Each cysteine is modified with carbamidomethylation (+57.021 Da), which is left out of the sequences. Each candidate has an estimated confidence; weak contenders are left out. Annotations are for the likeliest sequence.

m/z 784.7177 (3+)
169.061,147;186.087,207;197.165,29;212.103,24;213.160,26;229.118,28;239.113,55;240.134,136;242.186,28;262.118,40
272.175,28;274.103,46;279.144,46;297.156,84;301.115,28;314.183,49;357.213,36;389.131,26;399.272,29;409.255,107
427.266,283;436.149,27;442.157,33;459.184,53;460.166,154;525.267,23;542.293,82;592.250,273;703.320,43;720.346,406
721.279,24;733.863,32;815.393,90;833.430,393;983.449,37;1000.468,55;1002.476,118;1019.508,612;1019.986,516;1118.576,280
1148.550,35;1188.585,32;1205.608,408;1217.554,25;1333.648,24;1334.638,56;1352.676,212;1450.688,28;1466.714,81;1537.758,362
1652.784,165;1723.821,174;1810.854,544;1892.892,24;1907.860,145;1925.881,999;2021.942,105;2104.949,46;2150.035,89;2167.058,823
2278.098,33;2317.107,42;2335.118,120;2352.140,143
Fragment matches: 436.149 [y3 +CQE], 592.250 [y4 +R], 720.346 [y5 +K], 833.430 [y6 +I], 1019.508 [y7 +W], 1118.576 [y8 +V], 1205.608 [y9 +S], 1352.676 [y10 +F], 1466.714 [y11 +N], 733.863 [y11++], 1537.758 [y12 +A], 1652.784 [y13 +D], 1723.821 [y14 +A], 1810.854 [y15 +S], 1925.881 [y16 +D], 1019.986 [y17++ +L], 2167.058 [y18 +K], 186.087 [b2 +GQ], 314.183 [b3 +K], 427.266 [b4 +L], 542.293 [b5 +D], 815.393 [b8 +SAD], 1000.468 [b10 +AN], 1333.648 [b13 +FSV], 703.320 [y5-NH3], 1002.476 [y7-NH3], 1188.585 [y9-NH3], 1907.860 [y16-H2O], 2021.942 [y17-NH3], 2150.035 [y18-NH3], 2278.098 [y19-NH3], 169.061 [b2-NH3], 297.156 [b3-NH3], 409.255 [b4-H2O], 525.267 [b5-NH3], 983.449 [b10-NH3], 399.272 [a4], 2352.140 [parent], 229.118 [internal LD], 242.186 [internal KL], 262.118 [internal NF], 274.103 [internal DSA], 301.115 [internal DAN], 357.213 [internal KLD], 389.131 [internal DSAD]
Top candidate: GQKLDSADANFSVWIKRCQE (confidence 99%)
Error: -0.7 ppm
Intensity explained: 90%
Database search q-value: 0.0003
Protein: Isoform 2 of Protein SGT1 homolog (SUGT1, Q9Y2Z0-2)
Location: 105-124
Neutral mass: 2351.131 Da

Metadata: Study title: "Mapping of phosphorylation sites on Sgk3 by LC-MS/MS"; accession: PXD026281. The sample is from Homo sapiens. Cleavage enzyme: Glu-C. The instrument in this experiment was Q Exactive. Fragments with a clear isotope pattern were recalculated as singly charged ions.